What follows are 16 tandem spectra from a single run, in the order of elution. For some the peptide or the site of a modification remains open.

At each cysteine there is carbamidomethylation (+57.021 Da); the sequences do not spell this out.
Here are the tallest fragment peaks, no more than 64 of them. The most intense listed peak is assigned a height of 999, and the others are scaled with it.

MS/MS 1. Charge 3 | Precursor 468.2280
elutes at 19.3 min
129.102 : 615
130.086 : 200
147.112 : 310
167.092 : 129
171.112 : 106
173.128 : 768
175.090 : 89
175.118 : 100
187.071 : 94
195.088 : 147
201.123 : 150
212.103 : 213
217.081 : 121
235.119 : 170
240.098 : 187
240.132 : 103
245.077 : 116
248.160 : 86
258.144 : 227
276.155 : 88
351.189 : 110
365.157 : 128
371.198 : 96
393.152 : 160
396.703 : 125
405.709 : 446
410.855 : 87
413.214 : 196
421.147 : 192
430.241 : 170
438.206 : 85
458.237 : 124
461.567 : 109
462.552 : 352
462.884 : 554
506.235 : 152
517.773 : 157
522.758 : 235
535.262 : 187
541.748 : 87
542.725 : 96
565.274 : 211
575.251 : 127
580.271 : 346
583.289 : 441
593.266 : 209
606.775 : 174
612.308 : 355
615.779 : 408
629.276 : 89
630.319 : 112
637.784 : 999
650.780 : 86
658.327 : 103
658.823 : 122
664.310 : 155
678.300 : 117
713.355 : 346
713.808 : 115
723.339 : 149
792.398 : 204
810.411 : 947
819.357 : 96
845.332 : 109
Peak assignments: y(1) +K 147.112, y(2) +E 276.155, y(3) +H 413.214, y(5) +AQ 612.308, y(6) +T 713.355, y(7) +P 810.411, y(7)(2+) 405.709, y(12)(2+) 658.327, b(2) +SL 201.123, b(6) 593.266, y(1)-18 129.102, y(1)-17 130.086, y(2)-18 258.144, y(7)-18 792.398, y(7)-18(2+) 396.703, b(6)-18 575.251, a(2) 173.128, a(6) 565.274, p-17(3+) 462.552, internal S[Dehydrated]EGH 393.152, internal TAQH 438.206, internal PTAQH 535.262, p-17(3+) iso1 462.884, y(12)(2+) iso1 658.823
Best candidate: SLS[Dehydrated]EGHPTAQHEK 0.60; else SLSE[Dehydrated]GHPTAQHEK 0.30
The site of the modification is ambiguous.

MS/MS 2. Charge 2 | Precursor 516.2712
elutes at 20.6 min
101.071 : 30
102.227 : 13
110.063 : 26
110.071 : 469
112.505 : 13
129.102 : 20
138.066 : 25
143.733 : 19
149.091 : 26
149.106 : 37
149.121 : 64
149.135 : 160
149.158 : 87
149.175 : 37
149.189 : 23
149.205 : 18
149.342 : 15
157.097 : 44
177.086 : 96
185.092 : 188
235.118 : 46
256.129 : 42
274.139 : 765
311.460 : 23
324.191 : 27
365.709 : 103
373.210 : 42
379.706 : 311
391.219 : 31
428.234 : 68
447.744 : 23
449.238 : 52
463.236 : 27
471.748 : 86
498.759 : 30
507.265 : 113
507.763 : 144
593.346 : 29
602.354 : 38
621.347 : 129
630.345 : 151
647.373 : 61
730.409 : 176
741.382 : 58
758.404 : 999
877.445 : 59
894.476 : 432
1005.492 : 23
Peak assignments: y(2) +SA 177.086, y(3) +P 274.139, y(9) 894.476, y(9)(2+) 447.744, b(2) +HP 235.118, b(3) +R 391.219, b(6) +PAA 630.345, b(7) +Q 758.404, b(7)(2+) 379.706, b(8)(2+) +P 428.234, b(9)(2+) +S 471.748, y(3)-18 256.129, y(9)-17 877.445, b(3)-18 373.210, b(7)-17 741.382, b(9)-17(2+) 463.236, a(6) 602.354, a(7) 730.409, p-18(2+) 507.265, p-17(2+) 507.763, internal PS-28 157.097, internal PS 185.092, internal PRPAAQ 621.347, imm(Q) 101.071, imm(H) 110.071
Best candidate: HPRPAAQPSA 0.99
Mods: none
Chemical formula: C44H70N16O13
Mass error: -2.9 ppm
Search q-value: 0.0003
Specificity: one end was not made by the enzyme

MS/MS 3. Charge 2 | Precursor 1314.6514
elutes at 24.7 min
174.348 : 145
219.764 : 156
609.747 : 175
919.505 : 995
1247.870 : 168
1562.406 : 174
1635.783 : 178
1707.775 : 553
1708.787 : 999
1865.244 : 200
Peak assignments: nothing assigned
Best candidate: no reliable match

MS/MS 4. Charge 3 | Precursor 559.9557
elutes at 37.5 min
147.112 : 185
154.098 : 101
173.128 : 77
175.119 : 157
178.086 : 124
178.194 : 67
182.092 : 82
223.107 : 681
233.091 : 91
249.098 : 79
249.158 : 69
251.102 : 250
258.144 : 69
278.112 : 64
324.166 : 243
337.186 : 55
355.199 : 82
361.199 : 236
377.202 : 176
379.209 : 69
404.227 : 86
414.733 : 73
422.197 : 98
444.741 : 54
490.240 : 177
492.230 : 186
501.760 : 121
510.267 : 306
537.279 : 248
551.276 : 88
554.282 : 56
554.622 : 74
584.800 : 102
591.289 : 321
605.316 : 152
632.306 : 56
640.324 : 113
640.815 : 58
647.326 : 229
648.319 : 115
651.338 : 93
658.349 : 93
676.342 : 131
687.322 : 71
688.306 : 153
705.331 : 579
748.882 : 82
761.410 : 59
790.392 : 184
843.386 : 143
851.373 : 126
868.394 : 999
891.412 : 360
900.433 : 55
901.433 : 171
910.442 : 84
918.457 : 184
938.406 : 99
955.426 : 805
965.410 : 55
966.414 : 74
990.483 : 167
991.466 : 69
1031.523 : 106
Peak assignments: y(1) +K 147.112, y(3) +TE 377.202, y(4) +D 492.230, y(5) +I 605.316, y(6) +A 676.342, y(7) +N 790.392, y(8) +Q 918.457, y(9) +I 1031.523, y(10)(2+) +H 584.800, b(5) 510.267, b(6) +H 647.326, b(6)(2+) 324.166, b(8)(2+) +IQ 444.741, b(9)(2+) +N 501.760, b(10)(2+) +A 537.279, b(12)(2+) +ID 651.338, y(2)-18 258.144, y(6)-18 658.349, y(8)-18 900.433, y(8)-17 901.433, y(11)-17(2+) 640.324, b(2)-18 182.092, p-17(3+) 554.282, internal IQH 379.209, p-17(3+) iso1 554.622
Best candidate: QAS[Dehydrated]IQHIQNAIDTEK 0.75

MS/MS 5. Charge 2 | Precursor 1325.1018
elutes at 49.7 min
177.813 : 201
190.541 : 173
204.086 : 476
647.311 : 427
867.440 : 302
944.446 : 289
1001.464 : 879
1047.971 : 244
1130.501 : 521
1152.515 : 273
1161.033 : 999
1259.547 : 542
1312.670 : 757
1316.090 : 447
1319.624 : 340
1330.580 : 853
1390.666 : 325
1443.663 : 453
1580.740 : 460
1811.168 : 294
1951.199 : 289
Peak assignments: y(7) 647.311, y(10) +PAE 944.446, y(11) +G 1001.464, y(12) +E 1130.501, y(13) +E 1259.547, y(14) +A 1330.580, y(15) +L 1443.663, y(16) +H 1580.740, y(21)(2+) 1047.971, y(23)(2+) +PE 1161.033, b(13) 1319.624, b(14) +A 1390.666, y(23)-17(2+) 1152.515, p-18(2+) 1316.090
Best candidate: GAAEPEAQLSN[Deamidated]HLAEEGPAEGSGEAAR 0.80; else GAAEPEAQ[Deamidated]LSNHLAEEGPAEGSGEAAR 0.10
The site of the modification is ambiguous.

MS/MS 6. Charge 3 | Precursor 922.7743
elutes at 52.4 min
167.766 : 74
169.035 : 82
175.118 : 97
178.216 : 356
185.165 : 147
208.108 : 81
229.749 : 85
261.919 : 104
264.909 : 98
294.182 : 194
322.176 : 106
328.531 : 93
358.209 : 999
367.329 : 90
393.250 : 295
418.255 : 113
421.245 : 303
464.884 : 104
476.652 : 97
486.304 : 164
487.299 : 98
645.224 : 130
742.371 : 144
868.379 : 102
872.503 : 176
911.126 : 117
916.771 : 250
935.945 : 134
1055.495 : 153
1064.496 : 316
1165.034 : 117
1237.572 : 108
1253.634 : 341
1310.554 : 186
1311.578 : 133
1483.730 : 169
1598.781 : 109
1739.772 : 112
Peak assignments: y(4) 358.209, y(5) +K 486.304, y(8) +CLI 872.503, y(14) 1483.730, y(14)(2+) 742.371, y(15) +N[Deamidated] 1598.781, y(18)(2+) +GTN 935.945, y(20)(2+) +PC 1064.496, y(22)(2+) +SN 1165.034, y(20)-18(2+) 1055.495, b(2)-18 208.108, b(3)-17 322.176, b(4)-17 421.245, p-18(3+) 916.771
Best candidate: QPIVSNPCGTNN[Deamidated]GGCSHLCLIKPGGK 0.85
Mods: deamidation on N12
Chemical formula: C114H188N36O38S3
Mass error: -1.3 ppm
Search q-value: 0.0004

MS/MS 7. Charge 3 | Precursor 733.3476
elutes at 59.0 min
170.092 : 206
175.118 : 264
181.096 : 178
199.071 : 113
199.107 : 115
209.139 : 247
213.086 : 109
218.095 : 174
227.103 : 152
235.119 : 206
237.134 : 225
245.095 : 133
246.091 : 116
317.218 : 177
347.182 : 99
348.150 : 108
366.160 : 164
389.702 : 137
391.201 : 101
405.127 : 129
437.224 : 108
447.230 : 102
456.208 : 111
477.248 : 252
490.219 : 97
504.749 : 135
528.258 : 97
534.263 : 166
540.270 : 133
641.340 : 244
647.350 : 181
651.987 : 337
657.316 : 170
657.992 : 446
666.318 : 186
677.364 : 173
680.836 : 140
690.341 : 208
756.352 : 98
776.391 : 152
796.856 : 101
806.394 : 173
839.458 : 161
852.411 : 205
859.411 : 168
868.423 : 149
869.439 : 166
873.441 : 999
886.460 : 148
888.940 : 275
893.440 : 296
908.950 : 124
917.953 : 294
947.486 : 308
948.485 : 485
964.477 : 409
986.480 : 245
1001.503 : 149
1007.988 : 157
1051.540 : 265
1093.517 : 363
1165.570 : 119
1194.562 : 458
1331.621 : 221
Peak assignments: nothing assigned
Best candidate: no peptide assigned

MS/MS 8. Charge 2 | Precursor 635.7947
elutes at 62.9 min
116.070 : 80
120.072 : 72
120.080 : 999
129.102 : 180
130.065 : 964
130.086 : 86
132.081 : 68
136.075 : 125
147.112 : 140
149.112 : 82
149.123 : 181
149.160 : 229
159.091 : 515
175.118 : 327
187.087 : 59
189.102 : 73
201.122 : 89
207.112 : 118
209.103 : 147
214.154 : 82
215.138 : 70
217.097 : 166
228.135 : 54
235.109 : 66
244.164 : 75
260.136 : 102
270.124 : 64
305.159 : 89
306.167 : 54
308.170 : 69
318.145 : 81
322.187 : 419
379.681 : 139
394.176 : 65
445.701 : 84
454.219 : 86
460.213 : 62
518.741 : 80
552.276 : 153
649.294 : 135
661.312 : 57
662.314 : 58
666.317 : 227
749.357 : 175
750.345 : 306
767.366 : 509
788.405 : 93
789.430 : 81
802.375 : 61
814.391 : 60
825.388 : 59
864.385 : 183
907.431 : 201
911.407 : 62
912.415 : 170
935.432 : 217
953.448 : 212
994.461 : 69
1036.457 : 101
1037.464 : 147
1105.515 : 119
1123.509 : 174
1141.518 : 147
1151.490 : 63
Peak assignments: y(1) +R 175.118, y(2) +F 322.187, y(4) +TE 552.276, y(5) +N 666.317, y(6) +T 767.366, y(7) +W 953.448, y(8)(2+) +T[Dehydrated] 518.741, y(9) +S 1123.509, b(2) +FS 235.109, b(3) +T[Dehydrated] 318.145, y(2)-17 305.159, y(5)-17 649.294, y(6)-18 749.357, y(6)-17 750.345, y(7)-18 935.432, y(9)-18 1105.515, b(2)-18 217.097, a(2) 207.112, internal T[Dehydrated]W 270.124, imm(F) 120.080, imm(W) 159.091
Best candidate: FST[Dehydrated]WTNTEFR 0.70; else FS[Dehydrated]TWTNTEFR 0.10; else FSTWT[Dehydrated]NTEFR 0.05
The site of the modification is ambiguous.

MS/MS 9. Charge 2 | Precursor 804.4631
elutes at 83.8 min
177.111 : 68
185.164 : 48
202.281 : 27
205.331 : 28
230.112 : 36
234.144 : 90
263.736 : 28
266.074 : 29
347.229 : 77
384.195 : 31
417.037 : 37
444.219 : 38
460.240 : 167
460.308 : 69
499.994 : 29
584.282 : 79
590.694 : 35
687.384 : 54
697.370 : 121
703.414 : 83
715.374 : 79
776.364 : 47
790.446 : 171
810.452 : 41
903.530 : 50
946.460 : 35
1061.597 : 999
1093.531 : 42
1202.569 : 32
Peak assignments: y(2) +SK 234.144, y(3) +L 347.229, y(4) +I 460.308, b(8) 790.446, b(9) +L 903.530, b(13)(2+) 687.384
Best candidate: ARGPLTPPLDEILSK as its M+1 isotope 0.55

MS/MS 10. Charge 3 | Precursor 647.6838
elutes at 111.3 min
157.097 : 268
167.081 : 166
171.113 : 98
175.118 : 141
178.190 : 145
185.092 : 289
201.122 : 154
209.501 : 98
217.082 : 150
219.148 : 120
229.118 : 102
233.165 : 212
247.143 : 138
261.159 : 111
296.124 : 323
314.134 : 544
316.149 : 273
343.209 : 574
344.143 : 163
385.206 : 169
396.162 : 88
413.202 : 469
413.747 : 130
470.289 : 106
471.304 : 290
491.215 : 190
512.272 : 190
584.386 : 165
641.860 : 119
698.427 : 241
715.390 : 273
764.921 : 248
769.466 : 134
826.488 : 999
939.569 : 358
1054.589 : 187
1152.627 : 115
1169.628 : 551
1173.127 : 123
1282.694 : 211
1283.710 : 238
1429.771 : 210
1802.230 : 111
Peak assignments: y(1) +R 175.118, y(3) +PA 343.209, y(4) +K 471.304, y(5) +L 584.386, y(6) +N 698.427, y(7) +A 769.466, y(8) +G 826.488, y(8)(2+) 413.747, y(9) +I 939.569, y(9)(2+) 470.289, y(10) +D 1054.589, y(11) +D 1169.628, y(12) +L 1282.694, y(12)(2+) 641.860, y(13) +F 1429.771, y(13)(2+) 715.390, y(14)(2+) +V 764.921, b(2) +PS 185.092, b(3) +E 314.134, b(4) +V 413.202, b(5) +V 512.272, b(2)-18 167.081, b(3)-18 296.124, a(2) 157.097, a(4) 385.206, internal IG 171.113, internal EV-28 201.122, internal SE 217.082, internal VF-28 219.148, internal EV 229.118, internal FL-28 233.165, internal VF 247.143, internal FL 261.159, internal SEV 316.149, internal LDD 344.143, internal FLDD 491.215
Best candidate: PSEVVFLDDIGANLKPAR 0.99
Mods: none
Chemical formula: C87H141N23O27
Mass error: -3.7 ppm
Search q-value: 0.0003
Specificity: one end was not made by the enzyme

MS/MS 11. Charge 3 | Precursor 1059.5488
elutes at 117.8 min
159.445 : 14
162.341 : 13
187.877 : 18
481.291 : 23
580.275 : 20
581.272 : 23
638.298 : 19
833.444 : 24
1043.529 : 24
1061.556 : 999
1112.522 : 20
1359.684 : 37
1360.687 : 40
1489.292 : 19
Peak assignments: nothing assigned
Best candidate: no confident match

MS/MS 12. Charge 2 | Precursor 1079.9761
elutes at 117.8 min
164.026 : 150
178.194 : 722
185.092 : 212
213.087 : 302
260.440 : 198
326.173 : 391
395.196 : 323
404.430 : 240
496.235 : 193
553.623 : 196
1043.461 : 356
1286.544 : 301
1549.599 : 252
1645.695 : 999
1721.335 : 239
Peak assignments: y(8) 1043.461, y(10) +NE 1286.544, y(13) +PFD 1645.695, b(2) +DP 213.087, b(3) +L 326.173, b(4)-18 395.196, b(5)-18 496.235, a(2) 185.092
Best candidate: DPLSTPFDNEFYNGLCNR 0.90
Mods: only the fixed ones
Chemical formula: C94H135N25O32S
Mass error: -2.3 ppm
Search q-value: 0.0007
Specificity: one end was not made by the enzyme

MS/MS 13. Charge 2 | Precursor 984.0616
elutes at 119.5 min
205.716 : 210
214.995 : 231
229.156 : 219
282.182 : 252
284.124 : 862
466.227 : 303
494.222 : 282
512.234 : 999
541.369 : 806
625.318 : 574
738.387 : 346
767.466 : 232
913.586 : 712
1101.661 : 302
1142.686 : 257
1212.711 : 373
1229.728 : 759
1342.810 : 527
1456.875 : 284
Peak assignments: y(5) 541.369, y(8) +PFK 913.586, y(10) +ST 1101.661, y(11) +Q 1229.728, y(12) +I 1342.810, b(3) +PAD 284.124, b(5) +LD 512.234, b(6) +L 625.318, b(5)-18 494.222, internal PLA 282.182
Best candidate: PADLDLIQSTPFKPLALK 0.90
Mods: none
Chemical formula: C92H151N21O26
Mass error: -2.7 ppm
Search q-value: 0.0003

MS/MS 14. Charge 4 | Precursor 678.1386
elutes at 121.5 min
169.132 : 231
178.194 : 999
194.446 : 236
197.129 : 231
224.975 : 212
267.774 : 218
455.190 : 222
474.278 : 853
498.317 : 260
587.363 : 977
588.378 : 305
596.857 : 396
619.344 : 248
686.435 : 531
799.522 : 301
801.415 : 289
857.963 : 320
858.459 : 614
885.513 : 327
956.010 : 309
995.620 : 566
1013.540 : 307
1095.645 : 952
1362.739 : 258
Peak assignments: y(4) 474.278, y(5) +L 587.363, y(6) +V 686.435, y(7) +L 799.522, y(9) +PV 995.620, y(9)(2+) 498.317, b(14)(2+) 801.415, b(15)(2+) +I 857.963, b(17)(2+) +PV 956.010, internal PV-28 169.132, internal PV 197.129, b(15)(2+) iso1 858.459
Best candidate: NELHN[Deamidated]LLDKPQLQGIPVLVLGNKR 0.40; else N[Deamidated]ELHNLLDKPQLQGIPVLVLGNKR 0.35; else NELHNLLDKPQ[Deamidated]LQGIPVLVLGNKR 0.05; else NELHNLLDKPQLQ[Deamidated]GIPVLVLGNKR 0.05
The site of the modification is ambiguous.

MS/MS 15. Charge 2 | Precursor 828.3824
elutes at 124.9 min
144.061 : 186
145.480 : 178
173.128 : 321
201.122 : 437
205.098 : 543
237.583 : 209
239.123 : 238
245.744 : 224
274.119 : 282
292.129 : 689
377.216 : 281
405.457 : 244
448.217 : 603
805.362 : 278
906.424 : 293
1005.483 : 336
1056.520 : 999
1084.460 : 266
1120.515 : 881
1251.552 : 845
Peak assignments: y(3) +WDK 448.217, y(6) +EEV 805.362, y(7) +T 906.424, y(8) +V 1005.483, y(9) +D 1120.515, y(10) +M 1251.552, b(2) +FG 205.098, b(3) +S 292.129, b(3)-18 274.119, internal SL-28 173.128, internal SL 201.122
Best candidate: FGSLMDVTEEVWDK 0.50; else FGSIMDVTEEVWDK 0.50
The I/L forms fit the peaks equally well.

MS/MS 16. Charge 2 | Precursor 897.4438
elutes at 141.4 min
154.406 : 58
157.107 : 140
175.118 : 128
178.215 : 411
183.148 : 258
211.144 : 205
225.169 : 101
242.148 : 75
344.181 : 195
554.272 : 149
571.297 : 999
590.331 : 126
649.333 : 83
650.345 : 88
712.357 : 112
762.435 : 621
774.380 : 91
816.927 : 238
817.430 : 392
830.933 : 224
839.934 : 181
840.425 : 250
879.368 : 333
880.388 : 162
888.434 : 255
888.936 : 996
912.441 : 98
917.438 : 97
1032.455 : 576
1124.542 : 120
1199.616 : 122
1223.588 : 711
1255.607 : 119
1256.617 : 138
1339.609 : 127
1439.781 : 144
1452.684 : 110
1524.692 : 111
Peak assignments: nothing assigned
Best candidate: no peptide assigned

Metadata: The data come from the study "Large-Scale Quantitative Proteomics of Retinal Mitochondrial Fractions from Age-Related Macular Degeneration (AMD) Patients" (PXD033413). Biological source: Homo sapiens. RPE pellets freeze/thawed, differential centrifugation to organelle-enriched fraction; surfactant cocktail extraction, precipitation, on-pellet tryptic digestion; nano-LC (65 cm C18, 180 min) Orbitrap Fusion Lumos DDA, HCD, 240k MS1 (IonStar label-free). Conditions of this sample: material: retinal pigment epithelium, organelle-enriched fraction; clinical group: early AMD (Minnesota Grading System stage 2). The digesting enzyme was trypsin. Tandem mass spectra were obtained on Orbitrap Fusion Lumos.